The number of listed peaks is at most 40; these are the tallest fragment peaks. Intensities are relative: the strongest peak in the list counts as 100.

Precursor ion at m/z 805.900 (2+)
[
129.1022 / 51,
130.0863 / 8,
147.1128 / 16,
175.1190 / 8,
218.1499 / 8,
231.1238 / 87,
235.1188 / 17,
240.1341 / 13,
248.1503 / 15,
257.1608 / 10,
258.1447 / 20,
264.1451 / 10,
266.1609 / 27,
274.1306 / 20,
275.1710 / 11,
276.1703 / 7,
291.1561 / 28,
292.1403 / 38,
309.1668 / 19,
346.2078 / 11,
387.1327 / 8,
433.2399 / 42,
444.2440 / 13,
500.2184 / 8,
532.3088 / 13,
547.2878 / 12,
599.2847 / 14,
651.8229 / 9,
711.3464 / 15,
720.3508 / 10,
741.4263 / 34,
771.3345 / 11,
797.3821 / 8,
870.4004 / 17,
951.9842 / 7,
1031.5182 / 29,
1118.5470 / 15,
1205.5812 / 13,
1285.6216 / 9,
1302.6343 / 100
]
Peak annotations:
y1 +K 147.1128
y2 +Q 275.1710
y3 +A 346.2078
y4 +S 433.2399
y5 +V 532.3088
y9 1031.5182
y10 +S 1118.5470
y11 +S 1205.5812
y12 +P 1302.6343
y12^2 651.8229
y13^2 +H 720.3508
b2 +(carb)-KH 309.1668
y1-H2O 129.1022
y1-NH3 130.0863
y2-H2O 257.1608
y2-NH3 258.1447
y13-H2O^2 711.3464
b2-H2O 291.1561
b2-NH3 292.1403
precursor-NH3^2 797.3821
internal-HP 235.1188
internal-PEC(cam) 387.1327
internal-PEC(cam)L 500.2184
internal-PEC(cam)LV 599.2847
Proposed sequence: (carb)-KHPSSPEC(cam)LVSAQK, 99%
PTMs: carbamylation on the N-terminus and carbamidomethylation on C8
Calculated mass: 1609.7882 Da
Source protein: Nuclear mitotic apparatus protein 1 (NUMA1, Q14980)
Protein positions: 73-86
Organism: Homo sapiens
Neutral mass: 1609.785 Da

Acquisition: Derived from Homo sapiens. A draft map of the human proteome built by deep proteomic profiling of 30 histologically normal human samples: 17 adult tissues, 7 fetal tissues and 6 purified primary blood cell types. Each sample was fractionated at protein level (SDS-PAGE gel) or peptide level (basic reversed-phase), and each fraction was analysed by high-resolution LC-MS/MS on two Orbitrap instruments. Sample details: clinical group: histologically normal; time: adult; material: natural killer cells; extract: basic reversed-phase peptide fractionation; method: basic reversed-phase fractionation, LTQ Orbitrap Elite; fraction: 22. The proteins were cleaved with trypsin. Tandem mass spectra were obtained by HCD.